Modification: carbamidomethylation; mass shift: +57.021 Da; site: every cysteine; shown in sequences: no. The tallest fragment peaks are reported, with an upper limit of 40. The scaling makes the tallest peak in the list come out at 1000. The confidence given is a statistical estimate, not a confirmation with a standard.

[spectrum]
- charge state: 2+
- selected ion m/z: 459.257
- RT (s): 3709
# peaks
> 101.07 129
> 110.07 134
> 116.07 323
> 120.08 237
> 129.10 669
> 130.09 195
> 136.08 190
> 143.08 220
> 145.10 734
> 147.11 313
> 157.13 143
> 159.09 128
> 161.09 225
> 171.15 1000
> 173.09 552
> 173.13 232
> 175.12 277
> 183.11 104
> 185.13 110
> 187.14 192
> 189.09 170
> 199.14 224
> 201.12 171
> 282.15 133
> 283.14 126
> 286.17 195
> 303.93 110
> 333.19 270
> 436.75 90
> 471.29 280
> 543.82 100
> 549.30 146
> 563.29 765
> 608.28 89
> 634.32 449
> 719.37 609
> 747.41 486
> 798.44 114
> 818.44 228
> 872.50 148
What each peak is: y1 at 147.11; y2 at 333.19; y6 at 719.37; y7 at 818.44; b2 at 199.14; y1-H2O at 129.10; y1-NH3 at 130.09; a2 at 171.15; immonium W at 159.09
Peptide call: VVGESIWK
Confidence: 85%
Other candidates: VVLTGDWK [10%]
The evidence is split between these peptides.
Modifications: none
Monoisotopic mass: 916.5018 Da
Share of listed intensity explained: 33%
Cleavages seen: 4 of 7
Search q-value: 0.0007
Protein's organism: Mus musculus
Observed mass: 916.499 Da
Residues whose order the peaks leave open: G3-I6

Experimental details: The sample analysed here came from Mus musculus. The sample: genotype: wild type; health: healthy. Enzyme used for proteolysis: trypsin. Acquisition: HCD on Q Exactive HF-X.